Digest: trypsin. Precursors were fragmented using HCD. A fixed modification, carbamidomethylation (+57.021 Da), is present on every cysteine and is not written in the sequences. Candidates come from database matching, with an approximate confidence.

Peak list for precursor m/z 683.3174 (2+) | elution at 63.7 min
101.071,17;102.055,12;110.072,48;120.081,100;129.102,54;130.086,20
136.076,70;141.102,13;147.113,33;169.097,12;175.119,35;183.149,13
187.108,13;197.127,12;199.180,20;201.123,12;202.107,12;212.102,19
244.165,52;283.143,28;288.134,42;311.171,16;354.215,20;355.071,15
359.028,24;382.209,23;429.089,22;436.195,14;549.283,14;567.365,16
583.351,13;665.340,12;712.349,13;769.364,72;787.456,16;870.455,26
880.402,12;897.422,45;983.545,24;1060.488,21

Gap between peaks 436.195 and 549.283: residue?
The step is 113.088; leucine or isoleucine (L/I) has residue mass 113.084 and matches it.

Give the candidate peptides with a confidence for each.
  GTFYQGYLCTR - confident

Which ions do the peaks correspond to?
175.12 [y1] | 436.20 [y3] | 549.28 [y4] | 712.35 [y5] | 769.36 [y6] | 897.42 [y7] | 1060.49 [y8] | 880.40 [y7-NH3] | 288.13 [b3-H2O] | 101.07 [immonium Q] | 120.08 [immonium F] | 136.08 [immonium Y]